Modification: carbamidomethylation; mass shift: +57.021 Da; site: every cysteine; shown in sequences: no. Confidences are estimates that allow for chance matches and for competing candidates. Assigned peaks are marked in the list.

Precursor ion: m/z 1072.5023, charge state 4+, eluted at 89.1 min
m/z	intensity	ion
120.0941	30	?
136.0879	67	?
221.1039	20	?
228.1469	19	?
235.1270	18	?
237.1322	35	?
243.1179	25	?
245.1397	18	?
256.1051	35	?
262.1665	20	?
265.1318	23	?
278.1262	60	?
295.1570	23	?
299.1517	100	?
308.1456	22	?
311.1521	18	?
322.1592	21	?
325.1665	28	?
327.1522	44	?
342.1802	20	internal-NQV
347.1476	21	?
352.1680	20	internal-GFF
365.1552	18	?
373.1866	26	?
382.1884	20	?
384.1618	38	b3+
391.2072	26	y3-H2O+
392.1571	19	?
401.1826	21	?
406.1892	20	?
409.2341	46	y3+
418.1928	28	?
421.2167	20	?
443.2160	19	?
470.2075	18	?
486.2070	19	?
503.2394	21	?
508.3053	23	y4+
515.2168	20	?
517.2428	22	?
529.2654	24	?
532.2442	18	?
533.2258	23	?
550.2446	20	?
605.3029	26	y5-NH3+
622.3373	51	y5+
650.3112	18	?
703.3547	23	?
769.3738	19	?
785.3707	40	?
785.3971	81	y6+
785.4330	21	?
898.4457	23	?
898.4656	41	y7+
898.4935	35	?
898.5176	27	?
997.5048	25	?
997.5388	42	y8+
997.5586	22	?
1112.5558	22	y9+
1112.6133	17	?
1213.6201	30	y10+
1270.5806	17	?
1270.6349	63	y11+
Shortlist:
#1 YYGFFSYNGAGVGNGPTYNQVNLLTYGVGTDVLYNVFSR 0.90
Modifications: none | Monoisotopic mass: 4286.0385 Da | Precursor error: -13.6 ppm | Share of listed intensity explained: 29% | Cleavages seen: 10 of 38 | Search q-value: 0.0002 | Neutral mass: 4285.980 Da

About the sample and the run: Conditions of this sample: organism: Helicobacter pylori. Cleaved with trypsin.